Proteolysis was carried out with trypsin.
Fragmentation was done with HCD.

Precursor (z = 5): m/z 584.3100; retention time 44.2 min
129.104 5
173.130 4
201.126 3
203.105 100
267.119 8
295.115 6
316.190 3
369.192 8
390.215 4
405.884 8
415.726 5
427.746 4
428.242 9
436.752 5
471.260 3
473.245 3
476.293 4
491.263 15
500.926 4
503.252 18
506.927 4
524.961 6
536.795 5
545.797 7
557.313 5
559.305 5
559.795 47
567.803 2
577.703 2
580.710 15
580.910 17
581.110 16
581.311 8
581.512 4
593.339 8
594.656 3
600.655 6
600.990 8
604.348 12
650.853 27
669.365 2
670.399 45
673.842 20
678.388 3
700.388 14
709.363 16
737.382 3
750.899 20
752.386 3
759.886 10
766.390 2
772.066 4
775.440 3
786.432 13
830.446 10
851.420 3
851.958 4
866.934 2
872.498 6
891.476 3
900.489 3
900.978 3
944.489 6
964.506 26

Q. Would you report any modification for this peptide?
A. Yes, it is modified: deamidation on N6.

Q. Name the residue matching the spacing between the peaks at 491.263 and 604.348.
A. Observed 113.085, residue mass 113.084, matched to leucine or isoleucine (L/I).

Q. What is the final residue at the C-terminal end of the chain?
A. The residue is arginine (R).

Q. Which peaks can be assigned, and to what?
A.
* 390.215 = y3
* 491.263 = y4
* 604.348 = y5
* 830.446 = y7
* 415.726 = y7++
* 944.489 = y8
* 536.795 = y9++
* 593.339 = y10++
* 650.853 = y11++
* 700.388 = y12++
* 786.432 = y14++
* 851.958 = y15++
* 600.655 = y16+++
* 428.242 = b3
* 737.382 = b6
* 369.192 = b6++
* 503.252 = b9++
* 559.795 = b10++
* 405.884 = b11+++
* 673.842 = b12++
* 709.363 = b13++
* 473.245 = b13+++
* 759.886 = b14++
* 506.927 = b14+++
* 866.934 = b16++
* 772.066 = b21+++
* 891.476 = y16-H2O++
* 580.710 = precursor-H2O^5
* 580.910 = precursor-NH3^5
* 173.130 = internal TV-CO
* 201.126 = internal TV
* 203.105 = internal TT
* 316.190 = internal ITT
* 471.260 = internal DIKN
* 581.110 = precursor-NH3^5 isotope
* 581.311 = precursor-NH3^5 2nd isotope
* 581.512 = precursor-NH3^5 3rd isotope
* 600.990 = y16+++ isotope

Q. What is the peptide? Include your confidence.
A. RRDPPN(deam)GPNLPMATVDIKNPEITTNR (near certain)

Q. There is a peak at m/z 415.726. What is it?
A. The ion observed at m/z 415.726 is y7++. It represents the last 7 residues (PEITTNR), charge 2+.

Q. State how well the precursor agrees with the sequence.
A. Taking 584.3048 as the calculated m/z, the error equals +8.9 ppm.

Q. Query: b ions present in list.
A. b3, b6, b9, b10, b11, b12, b13, b14, b16 and b21.

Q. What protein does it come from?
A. Actin nucleation-promoting factor WASL (WASL, O00401), residues 148 to 173.